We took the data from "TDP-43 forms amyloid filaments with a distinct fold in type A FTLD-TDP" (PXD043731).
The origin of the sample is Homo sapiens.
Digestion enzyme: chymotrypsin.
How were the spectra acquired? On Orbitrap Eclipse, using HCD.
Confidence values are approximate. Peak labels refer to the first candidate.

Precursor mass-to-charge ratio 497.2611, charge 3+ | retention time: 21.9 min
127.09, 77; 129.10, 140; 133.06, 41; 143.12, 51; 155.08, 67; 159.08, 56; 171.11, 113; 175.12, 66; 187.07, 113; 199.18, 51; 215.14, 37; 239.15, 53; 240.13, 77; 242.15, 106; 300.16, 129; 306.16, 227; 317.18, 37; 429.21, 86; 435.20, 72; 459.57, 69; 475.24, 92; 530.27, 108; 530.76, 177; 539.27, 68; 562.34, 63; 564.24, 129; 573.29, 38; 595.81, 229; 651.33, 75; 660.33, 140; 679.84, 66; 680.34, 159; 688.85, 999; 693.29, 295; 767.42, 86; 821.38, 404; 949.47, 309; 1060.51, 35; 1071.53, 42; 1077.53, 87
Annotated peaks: [(143.12, "a_2"), (159.08, "internal GE-CO"), (171.11, "b_2"), (175.12, "y_1"), (187.07, "internal GE"), (242.15, "internal LQ"), (300.16, "b_3"), (306.16, "y_2"), (435.20, "y_3"), (459.57, "y_11+++"), (475.24, "y_7++"), (530.27, "y_8-H2O++"), (530.76, "y_8-NH3++"), (539.27, "y_8++"), (564.24, "y_4"), (595.81, "y_9++"), (651.33, "y_10-H2O++"), (660.33, "y_10++"), (679.84, "y_11-H2O++"), (680.34, "y_11-NH3++"), (688.85, "y_11++"), (693.29, "y_5"), (821.38, "y_6"), (949.47, "y_7"), (1060.51, "y_8-NH3"), (1077.53, "y_8")]
Best hit: LGELQKKEEEMR
How sure: 99%
Calculated mass: 1488.7606 Da; Precursor error: +0.6 ppm; Bond coverage: 11 of 11; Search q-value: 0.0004; Neutral mass: 1488.761 Da; Termini: one end was not made by the enzyme